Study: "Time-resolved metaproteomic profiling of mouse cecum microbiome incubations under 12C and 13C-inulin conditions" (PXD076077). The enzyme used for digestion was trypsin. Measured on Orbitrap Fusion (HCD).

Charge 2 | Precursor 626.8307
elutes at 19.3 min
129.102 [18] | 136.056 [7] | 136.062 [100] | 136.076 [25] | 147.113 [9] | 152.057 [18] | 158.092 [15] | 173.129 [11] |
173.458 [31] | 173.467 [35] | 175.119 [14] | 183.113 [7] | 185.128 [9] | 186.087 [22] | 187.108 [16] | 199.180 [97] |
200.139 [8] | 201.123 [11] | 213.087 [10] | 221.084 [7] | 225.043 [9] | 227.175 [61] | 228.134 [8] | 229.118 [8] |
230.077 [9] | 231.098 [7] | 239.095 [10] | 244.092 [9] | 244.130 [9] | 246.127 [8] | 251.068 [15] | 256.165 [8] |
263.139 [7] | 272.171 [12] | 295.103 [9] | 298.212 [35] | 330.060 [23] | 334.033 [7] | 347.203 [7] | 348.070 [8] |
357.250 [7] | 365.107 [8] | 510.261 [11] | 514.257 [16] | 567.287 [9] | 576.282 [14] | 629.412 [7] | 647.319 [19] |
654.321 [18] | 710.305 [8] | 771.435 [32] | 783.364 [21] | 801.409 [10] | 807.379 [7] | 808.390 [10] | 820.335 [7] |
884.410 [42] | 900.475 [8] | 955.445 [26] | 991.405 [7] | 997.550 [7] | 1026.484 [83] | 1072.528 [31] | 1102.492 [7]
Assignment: IIAATESGYTAR
P(correct): 99%
Competing matches: nothing close
Elemental formula: C54H89N15O19; Precursor neutral mass: 1251.647 Da; Order not shown by the fragments: G8-Y9, T10-A11
Fragment assignments:
136.076 → Imm-Y
158.092 → y(1)-NH3
175.119 → y(1)
185.128 → int(IA)
199.180 → a(2)
213.087 → int(TE-H2O)
227.175 → b(2)
231.098 → int(TE)
244.130 → int(AAT)
256.165 → int(IAA)
298.212 → b(3)
347.203 → y(3)
567.287 → y(5)
654.321 → y(6)
783.364 → y(7)
884.410 → y(8)
955.445 → y(9)
1026.484 → y(10)